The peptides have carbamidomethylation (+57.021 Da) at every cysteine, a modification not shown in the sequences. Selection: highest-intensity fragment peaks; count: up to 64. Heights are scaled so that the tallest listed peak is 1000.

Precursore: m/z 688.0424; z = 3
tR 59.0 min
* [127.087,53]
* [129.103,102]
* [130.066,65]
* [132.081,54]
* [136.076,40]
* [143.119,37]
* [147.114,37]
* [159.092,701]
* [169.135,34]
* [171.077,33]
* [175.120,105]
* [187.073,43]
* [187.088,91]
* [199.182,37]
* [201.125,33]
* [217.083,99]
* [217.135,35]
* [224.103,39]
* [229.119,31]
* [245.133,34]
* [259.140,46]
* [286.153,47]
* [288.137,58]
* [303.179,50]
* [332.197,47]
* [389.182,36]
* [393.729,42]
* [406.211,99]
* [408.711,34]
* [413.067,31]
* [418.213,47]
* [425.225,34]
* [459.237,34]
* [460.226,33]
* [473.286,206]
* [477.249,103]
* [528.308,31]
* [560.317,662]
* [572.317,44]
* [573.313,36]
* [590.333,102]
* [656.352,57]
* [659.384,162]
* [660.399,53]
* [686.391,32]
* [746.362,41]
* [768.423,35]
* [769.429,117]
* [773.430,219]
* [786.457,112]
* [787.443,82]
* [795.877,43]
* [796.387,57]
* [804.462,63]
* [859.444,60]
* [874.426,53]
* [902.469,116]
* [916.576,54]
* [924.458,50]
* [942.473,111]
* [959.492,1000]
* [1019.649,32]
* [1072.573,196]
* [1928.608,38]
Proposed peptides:
1. SK[+43.0058]FALITWIGENVSGLQR, 85%
2. [+43.0058]-SKFALITWIGENVSGLQR, 5%
Chemical formula: C93H148N26O27
Calculated mass: 2061.1007 Da
Intensity explained: 73%
Cleavages seen: 14 of 17
Protein: Coactosin-like protein (COTL1, Q14019)
Species: Homo sapiens
Measured neutral mass: 2061.105 Da
Fragment assignments, assuming the first: 175.12 -> y1 +R | 303.18 -> y2 +Q | 473.29 -> y4 +GL | 560.32 -> y5 +S | 659.38 -> y6 +V | 773.43 -> y7 +N | 902.47 -> y8 +E | 959.49 -> y9 +G | 1072.57 -> y10 +I | 259.14 -> b2 +SK[+43.0058] | 406.21 -> b3 +F | 477.25 -> b4 +A | 590.33 -> b5 +L | 804.46 -> b7 +IT | 286.15 -> y2-NH3 | 942.47 -> y9-NH3 | 389.18 -> b3-NH3 | 459.24 -> b4-H2O | 460.23 -> b4-NH3 | 572.32 -> b5-H2O | 573.31 -> b5-NH3 | 686.39 -> b6-NH3 | 786.46 -> b7-H2O | 787.44 -> b7-NH3 | 393.73 -> b7-H2O²⁺ | 187.07 -> GE internal | 288.14 -> TW internal | 332.20 -> FAL internal | 159.09 -> immonium W

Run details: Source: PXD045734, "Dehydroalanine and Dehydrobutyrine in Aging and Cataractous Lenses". The sample was taken from Homo sapiens. Sample conditions: material: lens fiber cells; extract: urea-insoluble fraction; lens region: inner nucleus. The digestion used trypsin. Spectra were recorded on Q Exactive using HCD fragmentation.